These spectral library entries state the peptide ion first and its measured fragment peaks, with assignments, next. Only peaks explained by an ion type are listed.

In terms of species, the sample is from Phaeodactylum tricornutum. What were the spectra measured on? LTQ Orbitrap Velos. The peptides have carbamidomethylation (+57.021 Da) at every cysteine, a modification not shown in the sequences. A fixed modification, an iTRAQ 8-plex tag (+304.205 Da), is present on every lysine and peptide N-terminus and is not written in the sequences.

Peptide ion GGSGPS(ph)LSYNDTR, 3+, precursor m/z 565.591
mass=755.330; rel=1.000; ion=y6
mass=276.166; rel=0.846; ion=y2
mass=563.305; rel=0.781; ion=b4
mass=136.075; rel=0.465; ion=imm Y
mass=175.118; rel=0.428; ion=y1
mass=668.299; rel=0.396; ion=y5
mass=729.379; rel=0.390; ion=b6-H3PO4
mass=505.237; rel=0.282; ion=y4
mass=506.283; rel=0.261; ion=b3
mass=419.253; rel=0.192; ion=b2
mass=305.208; rel=0.190; ion=intact tag
mass=362.225; rel=0.177; ion=b1
mass=545.294; rel=0.168; ion=b4-H2O
mass=937.446; rel=0.141; ion=y8-H3PO4
Match probability: 98%

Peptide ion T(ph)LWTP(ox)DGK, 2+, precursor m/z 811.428
mass=1023.511; rel=1.000; ion=y6
mass=1136.594; rel=0.862; ion=y7
mass=837.446; rel=0.439; ion=y5
mass=736.399; rel=0.139; ion=y4
mass=451.313; rel=0.069; ion=y1
Match probability: 98%

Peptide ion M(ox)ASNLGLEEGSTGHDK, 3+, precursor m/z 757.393
mass=736.054; rel=1.000; ion=parent-CH4SO^3
mass=894.461; rel=0.944; ion=b6
mass=760.423; rel=0.567; ion=y4
mass=566.341; rel=0.534; ion=y2
mass=451.314; rel=0.466; ion=y1
mass=1005.519; rel=0.462; ion=y7
mass=724.353; rel=0.443; ion=b4
mass=837.441; rel=0.385; ion=b5
mass=1007.544; rel=0.379; ion=b7
mass=751.390; rel=0.354; ion=parent-H2O^3
mass=703.402; rel=0.353; ion=y3
mass=503.264; rel=0.332; ion=y7^2
mass=1136.583; rel=0.332; ion=b8
mass=567.789; rel=0.327; ion=y8^2
mass=352.203; rel=0.316; ion=y3^2
mass=830.466; rel=0.287; ion=b6-CH4SO
mass=1134.567; rel=0.284; ion=y8
mass=380.714; rel=0.263; ion=y4^2
mass=861.468; rel=0.252; ion=y5
mass=110.071; rel=0.225; ion=imm H
mass=1263.601; rel=0.221; ion=y9
mass=452.242; rel=0.216; ion=b1
mass=717.360; rel=0.216; ion=y11^2
mass=632.311; rel=0.215; ion=y9^2
mass=948.506; rel=0.191; ion=y6
mass=943.550; rel=0.181; ion=b7-CH4SO
Match probability: 99%

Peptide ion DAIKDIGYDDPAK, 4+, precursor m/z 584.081
mass=576.344; rel=1.000; ion=b5^2
mass=451.315; rel=0.657; ion=y1
mass=857.956; rel=0.654; ion=b10^2
mass=310.207; rel=0.556; ion=y3^2
mass=522.352; rel=0.439; ion=y2
mass=619.405; rel=0.362; ion=y3
mass=661.397; rel=0.352; ion=b7^2
mass=632.886; rel=0.343; ion=b6^2
mass=136.076; rel=0.248; ion=imm Y
mass=491.274; rel=0.223; ion=b2
mass=518.831; rel=0.196; ion=b4^2
mass=800.445; rel=0.185; ion=b9^2
mass=420.236; rel=0.154; ion=b1
mass=141.102; rel=0.144; ion=internal PA-CO
mass=849.458; rel=0.129; ion=y5
mass=548.332; rel=0.105; ion=internal KD
mass=604.357; rel=0.089; ion=b3
mass=848.953; rel=0.077; ion=b10-H2O^2
mass=169.097; rel=0.074; ion=internal PA
mass=734.434; rel=0.053; ion=y4
Match probability: 99%

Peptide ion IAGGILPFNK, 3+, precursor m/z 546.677
mass=716.459; rel=1.000; ion=b5
mass=603.375; rel=0.976; ion=b4
mass=809.481; rel=0.668; ion=y4
mass=565.359; rel=0.424; ion=y2
mass=405.244; rel=0.371; ion=y4^2
mass=829.543; rel=0.342; ion=b6
mass=712.428; rel=0.320; ion=y3
mass=217.134; rel=0.304; ion=internal PF-CO
mass=688.465; rel=0.299; ion=a5
mass=418.295; rel=0.217; ion=b1
mass=451.316; rel=0.206; ion=y1
mass=245.129; rel=0.134; ion=internal PF
mass=489.331; rel=0.096; ion=b2
mass=305.215; rel=0.074; ion=intact tag
mass=359.171; rel=0.067; ion=internal PFN
mass=396.731; rel=0.063; ion=y4-NH3^2
mass=548.334; rel=0.044; ion=y2-NH3
mass=792.451; rel=0.040; ion=y4-NH3
mass=922.569; rel=0.029; ion=y5
mass=801.548; rel=0.028; ion=a6
Match probability: 99%

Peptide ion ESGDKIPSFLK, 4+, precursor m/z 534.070
mass=563.319; rel=1.000; ion=b5^2
mass=619.861; rel=0.659; ion=b6^2
mass=451.315; rel=0.451; ion=y1
mass=895.553; rel=0.328; ion=y5
mass=448.280; rel=0.211; ion=y5^2
mass=564.399; rel=0.210; ion=y2
mass=798.502; rel=0.108; ion=y4
mass=711.468; rel=0.105; ion=y3
mass=434.253; rel=0.104; ion=b1
mass=157.097; rel=0.099; ion=internal PS-CO
mass=693.333; rel=0.090; ion=b4
mass=702.899; rel=0.069; ion=b8-H2O^2
mass=305.214; rel=0.068; ion=intact tag
mass=185.092; rel=0.068; ion=internal PS
mass=785.436; rel=0.066; ion=b9^2
mass=314.149; rel=0.059; ion=internal PSF-H2O
mass=877.544; rel=0.054; ion=y5-H2O
mass=711.901; rel=0.049; ion=b8^2
mass=332.161; rel=0.046; ion=internal PSF
Match probability: 99%